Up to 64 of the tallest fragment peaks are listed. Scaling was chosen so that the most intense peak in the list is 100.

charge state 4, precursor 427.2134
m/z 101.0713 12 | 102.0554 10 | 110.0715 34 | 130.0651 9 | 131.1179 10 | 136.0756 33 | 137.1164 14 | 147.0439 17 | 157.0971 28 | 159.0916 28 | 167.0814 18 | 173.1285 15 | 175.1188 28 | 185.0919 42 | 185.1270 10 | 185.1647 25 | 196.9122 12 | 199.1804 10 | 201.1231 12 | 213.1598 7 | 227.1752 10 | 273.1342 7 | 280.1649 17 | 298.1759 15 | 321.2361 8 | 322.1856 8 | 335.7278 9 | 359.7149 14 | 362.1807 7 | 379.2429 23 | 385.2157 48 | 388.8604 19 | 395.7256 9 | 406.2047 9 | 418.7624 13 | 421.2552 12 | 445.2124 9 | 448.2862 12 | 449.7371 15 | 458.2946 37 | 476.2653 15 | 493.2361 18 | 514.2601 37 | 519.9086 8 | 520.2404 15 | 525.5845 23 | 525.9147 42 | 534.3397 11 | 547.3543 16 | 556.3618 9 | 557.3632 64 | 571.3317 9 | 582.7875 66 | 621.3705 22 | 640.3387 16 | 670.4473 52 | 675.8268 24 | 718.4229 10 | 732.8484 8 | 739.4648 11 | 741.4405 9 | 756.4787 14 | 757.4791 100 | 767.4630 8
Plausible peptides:
#1 IQNWHEEHRGMLR [confident, 99%]
Formula: C73H112N26O20S
Calculated mass: 1704.8267 Da
From protein: Radixin (RDX, P35241)
Position in protein: 172-184
Precursor neutral mass: 1704.824 Da
Order not fixed by the main ion series: I1-Q2, H8-R9, G10-L12
What each peak is: {"101.0713": "immonium Q", "102.0554": "immonium E", "110.0715": "immonium H", "159.0916": "immonium W", "175.1188": "y1", "385.2157": "y6(2+)", "388.8604": "y9(3+)", "449.7371": "y7(2+)", "476.2653": "y4", "514.2601": "y8(2+)", "582.7875": "y9(2+)", "675.8268": "y10(2+)", "732.8484": "y11(2+)"}

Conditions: The sample was obtained from Homo sapiens. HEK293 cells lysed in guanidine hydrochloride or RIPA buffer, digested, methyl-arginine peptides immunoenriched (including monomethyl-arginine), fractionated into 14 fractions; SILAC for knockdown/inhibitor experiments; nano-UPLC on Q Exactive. Sample details: strain: HEK293; material: cells; extract: total proteome; method: SILAC labelling; fraction: 09. Proteins were proteolysed with trypsin. Fragmentation was carried out by HCD.